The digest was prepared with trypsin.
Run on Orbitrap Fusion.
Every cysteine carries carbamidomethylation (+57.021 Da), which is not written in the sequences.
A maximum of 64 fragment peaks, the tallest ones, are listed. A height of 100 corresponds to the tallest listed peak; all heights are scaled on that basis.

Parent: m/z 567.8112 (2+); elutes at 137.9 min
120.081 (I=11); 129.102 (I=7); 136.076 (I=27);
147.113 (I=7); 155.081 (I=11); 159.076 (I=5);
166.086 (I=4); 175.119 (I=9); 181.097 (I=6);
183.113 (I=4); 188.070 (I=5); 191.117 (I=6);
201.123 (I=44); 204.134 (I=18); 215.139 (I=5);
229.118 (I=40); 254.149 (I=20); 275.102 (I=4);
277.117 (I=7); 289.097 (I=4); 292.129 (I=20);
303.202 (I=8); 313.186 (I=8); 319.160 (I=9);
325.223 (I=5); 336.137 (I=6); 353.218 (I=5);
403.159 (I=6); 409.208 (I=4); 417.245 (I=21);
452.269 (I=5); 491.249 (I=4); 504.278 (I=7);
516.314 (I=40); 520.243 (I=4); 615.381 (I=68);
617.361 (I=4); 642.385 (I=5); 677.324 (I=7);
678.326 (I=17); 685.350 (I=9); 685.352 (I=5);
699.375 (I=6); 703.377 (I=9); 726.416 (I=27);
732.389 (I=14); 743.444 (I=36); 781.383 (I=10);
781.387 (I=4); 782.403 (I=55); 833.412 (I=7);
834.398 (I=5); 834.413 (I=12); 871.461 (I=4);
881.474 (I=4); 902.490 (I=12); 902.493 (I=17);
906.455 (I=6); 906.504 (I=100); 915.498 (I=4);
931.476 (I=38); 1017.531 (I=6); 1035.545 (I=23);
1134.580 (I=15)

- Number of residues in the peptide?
  Peptide length = 10 residues.

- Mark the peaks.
  - 147.113: y(1)
- 204.134: y(2)
- 303.202: y(3)
- 417.245: y(4)
- 516.314: y(5)
- 615.381: y(6)
- 743.444: y(7)
- 906.504: y(8)
- 1035.545: y(9)
- 229.118: b(2)
- 520.243: b(4)
- 129.102: y(1)-H2O
- 726.416: y(7)-NH3
- 1017.531: y(9)-H2O
- 201.123: a(2)
- 292.129: int. YQ
- 313.186: int. VVN
- 136.076: Imm-Y

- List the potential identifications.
  VEYQVVNVGK (prob. 99%)

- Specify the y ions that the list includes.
  y1, y2, y3, y4, y5, y6, y7, y8 and y9.